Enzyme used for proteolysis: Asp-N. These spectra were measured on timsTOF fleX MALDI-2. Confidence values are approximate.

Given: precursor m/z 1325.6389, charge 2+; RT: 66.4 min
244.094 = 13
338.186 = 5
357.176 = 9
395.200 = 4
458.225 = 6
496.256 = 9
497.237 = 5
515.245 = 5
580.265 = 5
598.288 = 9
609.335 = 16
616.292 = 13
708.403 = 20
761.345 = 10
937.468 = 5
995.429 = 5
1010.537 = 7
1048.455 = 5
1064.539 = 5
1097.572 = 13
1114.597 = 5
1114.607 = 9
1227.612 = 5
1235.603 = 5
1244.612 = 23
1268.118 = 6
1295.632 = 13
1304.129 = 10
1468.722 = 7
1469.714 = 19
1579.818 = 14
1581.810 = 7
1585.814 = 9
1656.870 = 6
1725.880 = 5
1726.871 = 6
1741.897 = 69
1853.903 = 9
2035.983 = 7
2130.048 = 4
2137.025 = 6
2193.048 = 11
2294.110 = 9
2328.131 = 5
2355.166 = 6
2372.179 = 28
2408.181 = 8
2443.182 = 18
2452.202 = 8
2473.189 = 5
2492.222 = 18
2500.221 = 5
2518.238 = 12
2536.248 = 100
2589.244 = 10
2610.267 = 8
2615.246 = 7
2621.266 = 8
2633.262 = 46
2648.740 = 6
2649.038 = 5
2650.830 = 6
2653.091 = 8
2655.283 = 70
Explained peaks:
* 338.19 = y2
* 395.20 = y3
* 496.26 = y4
* 609.34 = y5
* 708.40 = y6
* 1114.60 = y9
* 2193.05 = y20
* 2294.11 = y21
* 1268.12 = y24++
* 244.09 = b3
* 357.18 = b4
* 458.23 = b5
* 515.25 = b6
* 616.29 = b7
* 995.43 = b10
* 1010.54 = y8-NH3
* 1097.57 = y9-NH3
* 1468.72 = y13-NH3
* 1853.90 = y17-H2O
* 2518.24 = y24-NH3
* 497.24 = b6-H2O
* 598.29 = b7-H2O
* 761.35 = b8-H2O
* 1048.46 = b11-H2O
* 2137.03 = b21-H2O
* 2452.20 = b24-NH3
Peptide matches: {"DGALTGTYESAVGNAESRYVLTGRY": "very strong"}
Modified residues: none
Formula: C114H176N32O41
Theoretical neutral mass: 2649.2671 Da
Precursor error: -1.4 ppm
Share of listed intensity explained: 28%
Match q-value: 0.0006
Stretches of unproven order: G2-A3, Y8-S10, A11-E16, S17-Y19, R24-Y25